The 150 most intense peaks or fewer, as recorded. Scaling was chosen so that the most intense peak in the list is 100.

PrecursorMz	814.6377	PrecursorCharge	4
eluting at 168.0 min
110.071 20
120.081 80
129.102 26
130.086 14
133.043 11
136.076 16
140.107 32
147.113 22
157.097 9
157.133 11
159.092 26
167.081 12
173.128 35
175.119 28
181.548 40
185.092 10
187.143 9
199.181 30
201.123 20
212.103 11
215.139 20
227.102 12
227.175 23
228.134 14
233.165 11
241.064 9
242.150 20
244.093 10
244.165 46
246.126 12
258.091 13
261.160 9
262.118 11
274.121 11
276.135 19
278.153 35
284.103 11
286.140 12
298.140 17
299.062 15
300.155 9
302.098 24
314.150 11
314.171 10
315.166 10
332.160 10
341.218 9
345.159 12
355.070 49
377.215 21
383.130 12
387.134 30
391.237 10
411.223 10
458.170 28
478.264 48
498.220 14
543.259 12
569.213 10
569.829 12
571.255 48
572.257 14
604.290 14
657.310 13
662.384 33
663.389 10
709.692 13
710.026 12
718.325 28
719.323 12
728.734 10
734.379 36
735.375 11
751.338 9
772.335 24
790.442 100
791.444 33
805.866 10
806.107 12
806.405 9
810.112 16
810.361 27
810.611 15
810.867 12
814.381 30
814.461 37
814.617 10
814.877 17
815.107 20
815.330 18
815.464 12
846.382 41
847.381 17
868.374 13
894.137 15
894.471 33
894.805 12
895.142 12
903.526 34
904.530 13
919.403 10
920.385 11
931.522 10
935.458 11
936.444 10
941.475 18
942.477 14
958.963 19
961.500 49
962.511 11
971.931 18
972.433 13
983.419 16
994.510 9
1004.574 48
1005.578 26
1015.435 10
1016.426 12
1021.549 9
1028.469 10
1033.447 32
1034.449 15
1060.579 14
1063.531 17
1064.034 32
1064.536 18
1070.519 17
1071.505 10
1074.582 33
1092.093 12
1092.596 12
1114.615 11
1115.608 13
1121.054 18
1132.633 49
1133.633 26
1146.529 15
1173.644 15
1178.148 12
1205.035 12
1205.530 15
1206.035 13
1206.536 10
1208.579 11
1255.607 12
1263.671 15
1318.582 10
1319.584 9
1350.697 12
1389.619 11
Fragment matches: 120.08: imm F, 175.12: y1, 199.18: a2, 227.18: b2, 244.09: int(GDA), 286.14: int(LGD), 300.16: int(DAL), 302.10: int(EDG), 377.22: y3, 478.26: y4, 657.31: b6, 662.38: y5, 663.39: y5 13C, 772.34: b7, 790.44: y6, 791.44: y6 13C, 903.53: y7, 904.53: y7 13C, 919.40: b8, 1004.57: y8, 1005.58: y8 13C, 1015.44: b9-H2O, 1016.43: b9-NH3, 1033.45: b9, 1034.45: b9 13C, 1114.62: y9-H2O, 1115.61: y9-NH3, 1132.63: y9, 1133.63: y9 13C, 1146.53: b10, 1263.67: y10, 1318.58: b12, 1319.58: b12 13C, 1350.70: y11, 1389.62: b13
Possible peptides:
- LLEDGEDFNLGDALDSSNSMQTIQK(+56.03)TTTR | 90%
Modified residues: propionylation on K25; Formula: C135H219N37O54S; Error: -1.0 ppm; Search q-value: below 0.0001; Species: Homo sapiens; Precursor neutral mass: 3254.522 Da

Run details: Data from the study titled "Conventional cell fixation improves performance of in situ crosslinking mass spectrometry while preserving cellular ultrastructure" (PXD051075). Species in the dataset: Escherichia coli and Homo sapiens. Sample conditions: strain: A549; material: cells; treatment: 4% formaldehyde fixation; dose: 1 mM labeling reagent; time: 30 min labeling; medium: Ham's F-12K with 10% FBS. Digestion enzyme: trypsin. The instrument was Orbitrap Eclipse, and the fragmentation method was HCD.